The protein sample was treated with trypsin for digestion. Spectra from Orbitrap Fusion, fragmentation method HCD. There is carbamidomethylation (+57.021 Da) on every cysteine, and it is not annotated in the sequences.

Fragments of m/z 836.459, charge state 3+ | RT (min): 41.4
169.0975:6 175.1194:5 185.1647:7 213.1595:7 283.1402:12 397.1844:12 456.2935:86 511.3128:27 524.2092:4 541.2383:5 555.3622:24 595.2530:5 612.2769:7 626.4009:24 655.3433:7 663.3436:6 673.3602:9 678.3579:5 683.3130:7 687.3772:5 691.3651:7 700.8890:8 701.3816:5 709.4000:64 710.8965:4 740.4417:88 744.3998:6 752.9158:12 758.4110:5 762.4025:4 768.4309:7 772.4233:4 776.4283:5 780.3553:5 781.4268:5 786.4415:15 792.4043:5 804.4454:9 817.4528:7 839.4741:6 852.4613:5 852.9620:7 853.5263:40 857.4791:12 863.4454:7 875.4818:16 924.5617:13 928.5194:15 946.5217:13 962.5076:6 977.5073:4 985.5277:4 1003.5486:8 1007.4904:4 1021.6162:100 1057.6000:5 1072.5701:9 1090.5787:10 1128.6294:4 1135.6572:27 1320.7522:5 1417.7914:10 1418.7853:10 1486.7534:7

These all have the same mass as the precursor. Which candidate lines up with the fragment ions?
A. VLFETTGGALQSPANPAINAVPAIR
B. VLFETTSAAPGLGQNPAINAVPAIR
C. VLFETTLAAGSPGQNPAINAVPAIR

Final answer: C, VLFETTLAAGSPGQNPAINAVPAIR. The number of matched b and y ions is 13 for A, 14 for B and 24 for C.

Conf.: confident
Assignments: 1021.6162 -> y10, 740.4417 -> y7, 456.2935 -> y4, 709.4000 -> y14 2+, 853.5263 -> y8, 1135.6572 -> y11, 511.3128 -> y10 2+, 555.3622 -> y5, 626.4009 -> y6, 875.4818 -> b8, 928.5194 -> b9-H2O, 786.4415 -> b7-H2O, 946.5217 -> b9, 924.5617 -> y9, 397.1844 -> PGQN internal, 283.1402 -> PGQ internal, 752.9158 -> y15 2+, 857.4791 -> b8-H2O, 1418.7853 -> y14 M+1, 1090.5787 -> b11, 1417.7914 -> y14, 1072.5701 -> b11-H2O, 804.4454 -> b7, 673.3602 -> b6-H2O, 700.8890 -> y14-NH3 2+, 1003.5486 -> b10, 213.1595 -> b2, 1486.7534 -> b15, 852.9620 -> y18 2+ M+1, 691.3651 -> b6, 185.1647 -> a2, 744.3998 -> y15-NH3 2+, 169.0975 -> PA internal, 175.1194 -> y1, 852.4613 -> y18 2+, 781.4268 -> y16 2+, 1320.7522 -> y13, 985.5277 -> b10-H2O, 772.4233 -> y16-H2O 2+